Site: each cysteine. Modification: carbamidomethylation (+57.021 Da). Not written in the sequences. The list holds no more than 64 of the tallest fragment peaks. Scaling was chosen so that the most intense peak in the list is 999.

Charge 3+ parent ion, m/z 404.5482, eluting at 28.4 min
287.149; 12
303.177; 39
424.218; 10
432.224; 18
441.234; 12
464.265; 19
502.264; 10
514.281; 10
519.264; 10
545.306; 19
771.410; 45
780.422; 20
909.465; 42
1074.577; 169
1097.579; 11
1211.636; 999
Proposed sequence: HFRPELEQR, 99%
PTMs: none
Elemental formula: C53H82N18O15
Theoretical neutral mass: 1210.6207 Da
Precursor mass error: +1.7 ppm
Cleavages seen: 7 of 8
Organism: Xenopus laevis
Precursor neutral mass: 1210.623 Da
Order not shown by the fragments: P4-E5
Ions assigned: 303.18 (y_2); 424.22 (b_3-NH3); 432.22 (y_3); 441.23 (b_3); 464.27 (y_7²⁺); 519.26 (b_8²⁺); 545.31 (y_4); 771.41 (y_6); 780.42 (b_6); 909.47 (b_7); 1074.58 (y_8); 1211.64 (p)

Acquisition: The biological material was derived from Xenopus laevis. Recorded for this sample: material: chromatin immunoprecipitate from sperm nuclei replicated in egg extract; extract: formaldehyde cross-linked chromatin immunoprecipitation, in-gel tryptic digest. Proteins were subjected to digestion with trypsin. Instrument = TripleTOF 4600.